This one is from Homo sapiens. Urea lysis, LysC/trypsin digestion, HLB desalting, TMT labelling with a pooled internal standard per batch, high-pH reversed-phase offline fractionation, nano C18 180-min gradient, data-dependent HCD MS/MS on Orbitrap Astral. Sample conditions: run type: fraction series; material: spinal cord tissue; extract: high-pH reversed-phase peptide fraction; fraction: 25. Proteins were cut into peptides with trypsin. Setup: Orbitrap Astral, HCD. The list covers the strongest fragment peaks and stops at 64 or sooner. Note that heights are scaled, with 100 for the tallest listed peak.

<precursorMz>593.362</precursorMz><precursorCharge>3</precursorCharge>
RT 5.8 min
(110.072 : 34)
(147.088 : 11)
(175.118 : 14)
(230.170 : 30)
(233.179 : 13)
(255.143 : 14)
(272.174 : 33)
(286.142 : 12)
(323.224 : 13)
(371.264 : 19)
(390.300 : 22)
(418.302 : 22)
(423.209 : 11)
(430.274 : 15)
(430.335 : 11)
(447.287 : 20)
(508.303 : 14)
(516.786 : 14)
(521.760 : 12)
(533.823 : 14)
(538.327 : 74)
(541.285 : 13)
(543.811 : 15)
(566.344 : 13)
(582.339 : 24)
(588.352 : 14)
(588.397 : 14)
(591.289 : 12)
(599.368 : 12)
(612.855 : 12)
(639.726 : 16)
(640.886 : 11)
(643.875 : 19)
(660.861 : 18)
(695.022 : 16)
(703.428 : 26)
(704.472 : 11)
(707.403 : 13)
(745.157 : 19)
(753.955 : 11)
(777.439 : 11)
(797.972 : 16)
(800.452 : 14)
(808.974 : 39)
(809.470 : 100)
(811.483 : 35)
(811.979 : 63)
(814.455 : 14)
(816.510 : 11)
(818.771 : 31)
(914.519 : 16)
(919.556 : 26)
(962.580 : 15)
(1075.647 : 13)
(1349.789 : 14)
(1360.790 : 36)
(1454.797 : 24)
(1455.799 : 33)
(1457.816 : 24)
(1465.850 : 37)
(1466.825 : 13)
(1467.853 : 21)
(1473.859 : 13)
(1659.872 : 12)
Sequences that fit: {"[TMTpro]-IGLDLSNGK[TMTpro]PR": 0.99}
Matched intensity: 25% | Cleavages seen: 7 of 10 | Observed mass: 1777.064 Da
Interpreted peaks:
175.118,y1
255.143,y2-NH3
272.174,y2
390.300,a1
418.302,b1
538.327,y7 2+
588.397,b3
643.875,y9-NH3 2+
703.428,b4
704.472,y3
753.955,b9 2+
816.510,b5
962.580,y6
1075.647,y7
1360.790,y10